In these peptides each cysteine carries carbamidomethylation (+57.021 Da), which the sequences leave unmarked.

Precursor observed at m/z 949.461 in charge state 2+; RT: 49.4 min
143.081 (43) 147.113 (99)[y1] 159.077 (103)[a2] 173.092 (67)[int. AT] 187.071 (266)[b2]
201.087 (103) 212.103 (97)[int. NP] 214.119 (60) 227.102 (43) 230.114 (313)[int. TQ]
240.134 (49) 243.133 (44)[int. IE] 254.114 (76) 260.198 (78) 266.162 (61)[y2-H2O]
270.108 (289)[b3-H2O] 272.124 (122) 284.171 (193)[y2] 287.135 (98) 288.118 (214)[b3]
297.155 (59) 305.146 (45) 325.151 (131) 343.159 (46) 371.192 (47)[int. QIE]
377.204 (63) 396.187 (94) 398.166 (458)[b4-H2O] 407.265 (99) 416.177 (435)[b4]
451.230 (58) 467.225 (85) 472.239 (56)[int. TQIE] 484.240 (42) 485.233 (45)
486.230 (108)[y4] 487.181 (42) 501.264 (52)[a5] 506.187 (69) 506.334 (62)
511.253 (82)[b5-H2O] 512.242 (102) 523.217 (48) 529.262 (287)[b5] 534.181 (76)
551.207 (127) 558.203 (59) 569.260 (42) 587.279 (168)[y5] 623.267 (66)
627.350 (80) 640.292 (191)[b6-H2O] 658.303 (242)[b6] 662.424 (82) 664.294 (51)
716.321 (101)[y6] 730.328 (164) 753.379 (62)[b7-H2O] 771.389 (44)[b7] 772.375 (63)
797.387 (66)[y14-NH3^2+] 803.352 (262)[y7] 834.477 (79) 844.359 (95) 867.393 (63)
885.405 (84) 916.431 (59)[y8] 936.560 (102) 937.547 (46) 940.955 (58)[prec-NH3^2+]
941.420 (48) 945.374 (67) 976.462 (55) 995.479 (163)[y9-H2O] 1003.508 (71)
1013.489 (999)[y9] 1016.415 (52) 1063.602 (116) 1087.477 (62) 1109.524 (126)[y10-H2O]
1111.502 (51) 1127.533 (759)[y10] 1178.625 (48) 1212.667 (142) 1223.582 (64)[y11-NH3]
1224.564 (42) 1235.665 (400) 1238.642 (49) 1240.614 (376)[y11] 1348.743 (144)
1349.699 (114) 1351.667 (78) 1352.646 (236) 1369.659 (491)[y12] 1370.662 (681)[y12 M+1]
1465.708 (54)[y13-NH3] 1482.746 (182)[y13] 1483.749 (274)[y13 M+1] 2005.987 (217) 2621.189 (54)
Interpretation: DATQIEINPLSETSDHK
How sure: 0.99
Runners-up: n/a
PTMs: none
Elemental formula: C79H128N22O32
Calculated monoisotopic mass: 1896.9065 Da
Matched intensity: 63%
Backbone bonds with an ion: 14 of 16
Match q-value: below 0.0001
Protein's organism: Sordaria macrospora
Precursor neutral mass: 1896.907 Da
Looks chimeric with: SGENYIGDTKGDGVVFLK, charge 2, m/z 949.98; its peaks: y2 260.20, y3 407.27, y4 506.33, b5 551.21, y6 662.42, b6 664.29, y8 834.48, y12 1235.67, y13 1348.74

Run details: Sample source (organism): Sordaria macrospora. Conditions of this sample: strain: R19027 (wild type); genotype: wild type; genome: PRJNA391581; material: mycelium; time: 7 days; medium: BMM liquid medium; method: trypsin digestion, pH 8. Enzyme used for proteolysis: trypsin.